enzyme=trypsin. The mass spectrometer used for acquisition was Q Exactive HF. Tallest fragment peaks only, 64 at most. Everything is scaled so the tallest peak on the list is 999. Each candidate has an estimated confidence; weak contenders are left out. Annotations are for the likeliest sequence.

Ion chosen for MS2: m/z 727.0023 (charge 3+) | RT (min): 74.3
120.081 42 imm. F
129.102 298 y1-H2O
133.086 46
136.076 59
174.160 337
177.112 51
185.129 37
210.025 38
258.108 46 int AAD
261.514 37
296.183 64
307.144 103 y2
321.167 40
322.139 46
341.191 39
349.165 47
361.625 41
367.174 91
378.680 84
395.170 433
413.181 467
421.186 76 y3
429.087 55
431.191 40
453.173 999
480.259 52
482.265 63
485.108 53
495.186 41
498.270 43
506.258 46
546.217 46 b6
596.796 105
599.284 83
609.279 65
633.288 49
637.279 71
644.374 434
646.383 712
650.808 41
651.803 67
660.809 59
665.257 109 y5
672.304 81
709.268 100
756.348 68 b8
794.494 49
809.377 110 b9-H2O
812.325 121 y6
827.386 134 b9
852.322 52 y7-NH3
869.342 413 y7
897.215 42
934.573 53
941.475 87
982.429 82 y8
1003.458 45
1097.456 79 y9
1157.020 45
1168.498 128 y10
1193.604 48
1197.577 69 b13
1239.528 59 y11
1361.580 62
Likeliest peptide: TSGADNPLAIAADIGFDENC[+57.0215]K 99%
Mods: carbamidomethylation on C20
Elemental formula: C91H143N25O35S
Error: -2.2 ppm
Matched intensity: 26%
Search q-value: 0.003
Measured neutral mass: 2177.985 Da
Residues whose order the peaks leave open: T1-N6, P7-L8, D17-E18, C20-K21